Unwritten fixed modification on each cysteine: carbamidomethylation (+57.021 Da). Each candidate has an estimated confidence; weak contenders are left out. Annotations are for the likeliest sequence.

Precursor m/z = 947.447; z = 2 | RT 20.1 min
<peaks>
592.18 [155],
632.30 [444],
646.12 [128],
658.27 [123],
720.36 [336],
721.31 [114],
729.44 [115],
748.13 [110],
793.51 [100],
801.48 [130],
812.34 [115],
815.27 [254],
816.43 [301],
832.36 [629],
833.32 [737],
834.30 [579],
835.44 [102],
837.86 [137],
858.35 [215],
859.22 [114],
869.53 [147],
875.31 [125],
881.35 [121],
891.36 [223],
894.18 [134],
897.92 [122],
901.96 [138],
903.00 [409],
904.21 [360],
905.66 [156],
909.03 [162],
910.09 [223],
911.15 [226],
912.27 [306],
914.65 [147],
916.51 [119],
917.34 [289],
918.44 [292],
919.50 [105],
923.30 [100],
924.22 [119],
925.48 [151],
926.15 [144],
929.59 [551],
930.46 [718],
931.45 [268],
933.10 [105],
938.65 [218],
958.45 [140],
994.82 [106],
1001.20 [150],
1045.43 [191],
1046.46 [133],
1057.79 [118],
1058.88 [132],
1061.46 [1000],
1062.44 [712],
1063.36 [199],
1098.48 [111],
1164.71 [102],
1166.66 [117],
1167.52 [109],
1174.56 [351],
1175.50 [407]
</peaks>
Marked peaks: 720.36: y7 | 1061.46: y10 | 1174.56: y11 | 592.18: b5 | 833.32: b7 | 930.46: b8 | 816.43: b7-NH3 | 938.65: prec-H2O++ | 721.31: y7 isotope | 931.45: b8 isotope | 1062.44: y10 isotope
First choice: SCSQEKIPEDGSLNTTK
Estimated confidence: 0.90
Also possible: none
Modified residues: only the fixed ones
Formula: C76H128N22O32S
Calculated mass: 1892.8786 Da
Bond coverage: 5 of 16
Protein's organism: Mus musculus
Neutral mass: 1892.879 Da
Stretches of unproven order: S1-E5, E9-D10, G11-K17

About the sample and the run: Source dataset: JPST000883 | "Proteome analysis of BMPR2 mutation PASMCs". This sample is of Mus musculus origin. Proteins were digested with trypsin. MS instrument: Orbitrap Fusion ETD. Expect fragment mass errors of up to 0.5 m/z.